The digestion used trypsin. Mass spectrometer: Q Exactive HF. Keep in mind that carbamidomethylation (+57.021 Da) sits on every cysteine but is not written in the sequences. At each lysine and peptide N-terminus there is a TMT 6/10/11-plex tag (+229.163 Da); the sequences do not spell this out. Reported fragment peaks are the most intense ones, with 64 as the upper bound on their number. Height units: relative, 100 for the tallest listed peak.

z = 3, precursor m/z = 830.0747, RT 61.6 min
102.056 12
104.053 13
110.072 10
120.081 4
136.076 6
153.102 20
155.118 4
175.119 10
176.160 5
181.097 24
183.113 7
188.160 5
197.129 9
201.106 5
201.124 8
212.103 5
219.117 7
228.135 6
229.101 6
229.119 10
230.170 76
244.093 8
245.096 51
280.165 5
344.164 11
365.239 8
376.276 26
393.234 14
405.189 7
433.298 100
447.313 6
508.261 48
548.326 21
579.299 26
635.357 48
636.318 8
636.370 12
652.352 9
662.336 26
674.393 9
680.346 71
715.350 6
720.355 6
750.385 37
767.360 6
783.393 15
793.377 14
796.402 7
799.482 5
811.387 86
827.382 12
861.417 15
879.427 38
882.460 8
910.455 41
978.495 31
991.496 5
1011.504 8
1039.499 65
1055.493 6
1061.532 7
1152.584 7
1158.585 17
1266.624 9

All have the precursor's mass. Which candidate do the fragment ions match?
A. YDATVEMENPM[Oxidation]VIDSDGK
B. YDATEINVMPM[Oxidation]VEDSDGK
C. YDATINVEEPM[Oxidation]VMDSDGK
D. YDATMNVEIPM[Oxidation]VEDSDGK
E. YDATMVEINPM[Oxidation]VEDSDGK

Option: E; peptide: YDATMVEINPM[Oxidation]VEDSDGK.

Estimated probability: 99%
Peak annotations: 102.06 -> Imm-E, 104.05 -> Imm-M, 136.08 -> Imm-Y, 201.12 -> internal VE-CO, 212.10 -> internal NP, 228.14 -> internal IN, 229.12 -> internal VE, 230.17 -> whole tag, 245.10 -> internal PM[Oxidation], 344.16 -> internal PM[Oxidation]V, 365.24 -> a1, 376.28 -> y1, 393.23 -> b1, 433.30 -> y2, 508.26 -> b2, 548.33 -> y3, 579.30 -> b3, 635.36 -> y4, 652.35 -> a4, 662.34 -> b4-H2O, 680.35 -> b4, 750.39 -> y5, 783.39 -> a5, 793.38 -> b5-H2O, 811.39 -> b5, 861.42 -> y6-H2O, 879.43 -> y6, 882.46 -> a6, 910.46 -> b6, 978.50 -> y7, 1011.50 -> a7, 1039.50 -> b7, 1061.53 -> y8-CH4SO, 1152.58 -> b8, 1158.59 -> y9-CH4SO, 1266.62 -> b9